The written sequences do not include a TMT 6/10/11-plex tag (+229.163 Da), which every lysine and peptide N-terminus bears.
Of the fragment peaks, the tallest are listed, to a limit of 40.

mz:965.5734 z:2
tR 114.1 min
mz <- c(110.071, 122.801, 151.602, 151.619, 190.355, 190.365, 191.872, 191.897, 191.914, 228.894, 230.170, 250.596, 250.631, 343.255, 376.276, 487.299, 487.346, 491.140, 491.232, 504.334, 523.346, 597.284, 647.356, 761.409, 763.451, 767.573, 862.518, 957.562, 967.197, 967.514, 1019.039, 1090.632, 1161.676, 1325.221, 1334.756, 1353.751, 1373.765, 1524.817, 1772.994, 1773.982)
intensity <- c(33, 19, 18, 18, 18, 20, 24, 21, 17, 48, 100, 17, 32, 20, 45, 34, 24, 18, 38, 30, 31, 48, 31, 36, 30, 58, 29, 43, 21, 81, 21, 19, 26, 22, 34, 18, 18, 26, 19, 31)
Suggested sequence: LQTLEQQATAIQK (90%)
Modifications: only the fixed ones | Formula: C79[13C]8H150N20[15N]2O26 | Calculated mass: 1929.1301 Da | Backbone bonds with an ion: 3 of 12 | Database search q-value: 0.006 | Precursor neutral mass: 1929.132 Da | Residues the ladder does not order: Q2-I11
Peak labels:
230.170: intact tag
343.255: b1
376.276: y1
487.299: y2-17
504.334: y2
Likely co-fragmented peptide: SQTTPAIAFNLPEHAEVVSQTAK/3 at m/z 966.53, with b4 647.356, y5 763.451, y6 862.518, y8 1090.632, b11 1373.765, y12 1524.817

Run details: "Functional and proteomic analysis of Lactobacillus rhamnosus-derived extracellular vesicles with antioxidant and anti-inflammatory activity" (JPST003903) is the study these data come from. The specimen is from Lacticaseibacillus rhamnosus. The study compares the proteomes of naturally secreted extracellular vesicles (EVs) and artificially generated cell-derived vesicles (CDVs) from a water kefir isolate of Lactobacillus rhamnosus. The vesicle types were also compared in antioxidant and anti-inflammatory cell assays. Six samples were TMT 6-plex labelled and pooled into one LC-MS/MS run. The sample: strain: BS-Pro-8 (KCTC 15876BP); material: bacterial vesicles (extracellular vesicles and cell-derived vesicles, pooled); method: TMT 6-plex, nano-LC C18, Orbitrap Exploris 480; tmt channels: extracellular vesicles and cell-derived vesicles. For digestion, trypsin was used. Ions fragmented via HCD.